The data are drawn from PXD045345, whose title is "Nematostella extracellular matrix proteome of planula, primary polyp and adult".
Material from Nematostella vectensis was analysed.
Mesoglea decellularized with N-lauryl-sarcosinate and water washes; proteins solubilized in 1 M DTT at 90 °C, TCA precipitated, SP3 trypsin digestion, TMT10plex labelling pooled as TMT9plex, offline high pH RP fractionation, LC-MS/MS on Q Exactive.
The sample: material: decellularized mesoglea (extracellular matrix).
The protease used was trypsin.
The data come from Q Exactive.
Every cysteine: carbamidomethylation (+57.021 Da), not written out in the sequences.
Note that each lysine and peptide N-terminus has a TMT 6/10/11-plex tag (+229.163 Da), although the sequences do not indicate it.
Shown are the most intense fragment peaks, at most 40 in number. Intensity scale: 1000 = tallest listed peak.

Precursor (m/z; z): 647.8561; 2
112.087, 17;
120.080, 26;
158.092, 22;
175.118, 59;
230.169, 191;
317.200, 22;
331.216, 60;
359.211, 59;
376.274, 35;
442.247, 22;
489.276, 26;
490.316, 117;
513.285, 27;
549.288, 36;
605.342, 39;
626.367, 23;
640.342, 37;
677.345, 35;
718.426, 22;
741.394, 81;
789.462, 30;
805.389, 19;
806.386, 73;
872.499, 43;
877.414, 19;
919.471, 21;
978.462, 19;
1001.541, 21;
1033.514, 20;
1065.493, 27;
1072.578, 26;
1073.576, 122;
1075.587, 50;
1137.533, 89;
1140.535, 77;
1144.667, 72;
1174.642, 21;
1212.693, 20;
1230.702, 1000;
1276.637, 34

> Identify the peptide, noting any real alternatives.
EM(ox)AIDNK - 99%

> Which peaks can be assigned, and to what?
230.169 tag ion | 331.216 a1 | 359.211 b1 | 376.274 y1 | 442.247 b2-CH4SO | 490.316 y2 | 513.285 b3-CH4SO | 549.288 a3 | 605.342 y3 | 626.367 b4-CH4SO | 718.426 y4 | 741.394 b5-CH4SO | 789.462 y5 | 805.389 b5 | 872.499 y6-CH4SO | 919.471 y6-NH3

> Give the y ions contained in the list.
y1, y2, y3, y4 and y5.